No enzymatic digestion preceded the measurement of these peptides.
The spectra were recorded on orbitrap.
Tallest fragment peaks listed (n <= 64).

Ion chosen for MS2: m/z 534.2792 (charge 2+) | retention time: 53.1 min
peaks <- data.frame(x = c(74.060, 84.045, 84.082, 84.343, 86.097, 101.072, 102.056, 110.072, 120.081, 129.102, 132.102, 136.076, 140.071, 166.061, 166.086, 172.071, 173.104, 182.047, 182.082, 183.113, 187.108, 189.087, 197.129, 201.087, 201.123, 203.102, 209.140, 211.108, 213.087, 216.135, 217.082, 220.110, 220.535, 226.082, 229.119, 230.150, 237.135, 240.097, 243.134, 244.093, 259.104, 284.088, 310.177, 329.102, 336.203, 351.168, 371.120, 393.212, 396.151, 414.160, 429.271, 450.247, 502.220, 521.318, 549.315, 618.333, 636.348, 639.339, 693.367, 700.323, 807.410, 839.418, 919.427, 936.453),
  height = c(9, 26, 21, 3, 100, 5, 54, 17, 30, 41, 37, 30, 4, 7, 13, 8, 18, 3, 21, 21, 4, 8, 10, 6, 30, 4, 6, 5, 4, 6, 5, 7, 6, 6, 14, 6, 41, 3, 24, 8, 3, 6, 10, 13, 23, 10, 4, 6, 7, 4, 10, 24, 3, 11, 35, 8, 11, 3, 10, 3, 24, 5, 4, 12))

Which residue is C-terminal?
It is leucine or isoleucine (L/I).

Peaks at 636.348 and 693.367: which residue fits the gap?
Delta = 57.019; match: glycine (G) (residue mass 57.021).

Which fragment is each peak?
84.045	imm(E-18)
86.097	imm(L/I)
102.056	imm(E)
110.072	imm(H)
132.102	y1
172.071	internal GN
187.108	internal VS
209.140	a2
226.082	internal NE-18
237.135	b2
243.134	y2-18
244.093	internal NE
259.104	internal SGN
336.203	b3
450.247	b4
502.220	y5-17
521.318	a5
549.315	b5
618.333	b6-18
636.348	b6
693.367	b7
807.410	b8
919.427	b9-17
936.453	b9

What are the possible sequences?
VHVNVSGNEL 99%